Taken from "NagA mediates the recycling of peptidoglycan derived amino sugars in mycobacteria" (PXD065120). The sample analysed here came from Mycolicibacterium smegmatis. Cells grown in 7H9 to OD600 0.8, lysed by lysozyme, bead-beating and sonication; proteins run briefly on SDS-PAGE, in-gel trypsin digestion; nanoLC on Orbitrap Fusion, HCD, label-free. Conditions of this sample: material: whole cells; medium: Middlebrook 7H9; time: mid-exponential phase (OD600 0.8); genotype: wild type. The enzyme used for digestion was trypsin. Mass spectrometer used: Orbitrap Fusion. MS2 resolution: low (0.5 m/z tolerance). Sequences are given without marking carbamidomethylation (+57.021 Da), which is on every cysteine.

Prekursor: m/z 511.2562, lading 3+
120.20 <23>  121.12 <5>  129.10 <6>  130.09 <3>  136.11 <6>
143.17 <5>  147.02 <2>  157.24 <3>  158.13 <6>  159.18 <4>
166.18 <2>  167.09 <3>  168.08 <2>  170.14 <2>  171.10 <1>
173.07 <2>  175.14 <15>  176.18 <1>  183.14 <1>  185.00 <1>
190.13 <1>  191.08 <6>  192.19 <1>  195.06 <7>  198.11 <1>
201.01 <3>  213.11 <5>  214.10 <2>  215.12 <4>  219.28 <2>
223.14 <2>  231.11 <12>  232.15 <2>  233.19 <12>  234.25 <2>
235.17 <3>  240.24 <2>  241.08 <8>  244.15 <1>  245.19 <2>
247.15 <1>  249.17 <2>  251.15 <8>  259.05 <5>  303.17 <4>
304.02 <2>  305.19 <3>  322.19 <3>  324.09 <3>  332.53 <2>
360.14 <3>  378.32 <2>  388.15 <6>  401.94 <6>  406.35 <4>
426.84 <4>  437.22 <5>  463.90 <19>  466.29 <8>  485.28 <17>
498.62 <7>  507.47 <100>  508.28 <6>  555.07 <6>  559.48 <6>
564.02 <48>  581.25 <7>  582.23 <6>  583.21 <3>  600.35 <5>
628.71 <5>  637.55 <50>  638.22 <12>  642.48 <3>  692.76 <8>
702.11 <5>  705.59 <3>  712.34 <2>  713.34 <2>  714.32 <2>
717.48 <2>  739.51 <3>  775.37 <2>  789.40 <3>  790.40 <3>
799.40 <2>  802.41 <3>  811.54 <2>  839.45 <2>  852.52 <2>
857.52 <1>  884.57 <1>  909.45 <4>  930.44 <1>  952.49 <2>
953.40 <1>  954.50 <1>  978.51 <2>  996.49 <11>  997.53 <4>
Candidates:
#1 EEFLSGLRDYFR (near certain)
PTMs: none
Formula: C70H102N18O21
Monoisotopic mass: 1530.7467 Da
Explained intensity: 53%
Cleavages seen: 8 of 11
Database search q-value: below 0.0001
Taxon: Mycolicibacterium smegmatis
Stretches of unproven order: G6-R8
Assigned peaks: 120.20 [imm. F], 136.11 [imm. Y], 175.14 [y1], 231.11 [a2], 241.08 [b2-H2O], 259.05 [b2], 322.19 [y2], 463.90 [y7 2+], 485.28 [y3], 507.47 [y8 2+], 564.02 [y9 2+], 600.35 [y4], 637.55 [y10 2+], 996.49 [y8-NH3], 997.53 [y8-NH3 13C]